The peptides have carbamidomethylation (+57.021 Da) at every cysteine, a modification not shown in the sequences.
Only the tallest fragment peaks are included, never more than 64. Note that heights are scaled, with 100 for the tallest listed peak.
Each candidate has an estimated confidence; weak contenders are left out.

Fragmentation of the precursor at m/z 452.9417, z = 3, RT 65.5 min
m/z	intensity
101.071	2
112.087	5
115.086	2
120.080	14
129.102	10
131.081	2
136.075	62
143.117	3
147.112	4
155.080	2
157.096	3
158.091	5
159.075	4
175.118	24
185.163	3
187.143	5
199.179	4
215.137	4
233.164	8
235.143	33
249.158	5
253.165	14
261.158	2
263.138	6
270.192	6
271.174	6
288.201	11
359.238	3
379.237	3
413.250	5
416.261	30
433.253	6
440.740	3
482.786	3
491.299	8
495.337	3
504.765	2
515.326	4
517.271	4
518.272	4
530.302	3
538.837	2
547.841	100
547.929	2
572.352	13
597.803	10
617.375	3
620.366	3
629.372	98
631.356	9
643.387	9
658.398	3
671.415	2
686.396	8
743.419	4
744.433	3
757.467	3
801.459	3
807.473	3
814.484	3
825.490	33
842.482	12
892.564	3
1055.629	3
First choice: VYLRPGVGVGALR
Confidence in the match: near certain
Modifications: none
Molecular formula: C62H105N19O15
Monoisotopic mass: 1355.8038 Da
Mass error: -0.4 ppm
Precursor neutral mass: 1355.803 Da
Stretches of unproven order: V1-Y2
Peak annotations: 112.087 -> imm. R-NH3, 129.102 -> int GV-CO, 136.075 -> imm. Y, 155.080 -> int PG, 157.096 -> int GV, 158.091 -> y1-NH3, 175.118 -> y1, 235.143 -> a2, 263.138 -> b2, 270.192 -> y2-H2O, 271.174 -> y2-NH3, 288.201 -> y2, 359.238 -> y3, 413.250 -> y9²⁺, 416.261 -> y4, 433.253 -> int YLR, 482.786 -> y10-NH3²⁺, 491.299 -> y10²⁺, 515.326 -> y5, 530.302 -> int YLRP, 547.841 -> y11²⁺, 572.352 -> y6, 629.372 -> b5, 658.398 -> a6, 671.415 -> y7, 686.396 -> b6, 814.484 -> a8, 825.490 -> y9, 842.482 -> b8

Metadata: Metaproteomics of free-living bacterioplankton (0.2–3 µm) during a North Sea spring phytoplankton bloom, sampled at 7 am and 9 pm on three consecutive days to resolve semi-diurnal changes, plus single morning samples six days before and four days after to capture longer-term changes. Each filter was analysed in replicate by gel fractionation LC-MS/MS. Sample details: organism: bacterioplankton community (unclassified bacteria); material: seawater, 0.2-3 µm filter fraction (free-living bacteria); setting: coastal North Sea, 1 m depth, spring phytoplankton bloom; time: sampling day 7; time of day: 9 pm (late); fraction: gel slice 19. Enzyme used for proteolysis: trypsin. For these measurements the instrument was Q Exactive and fragmentation was done by HCD.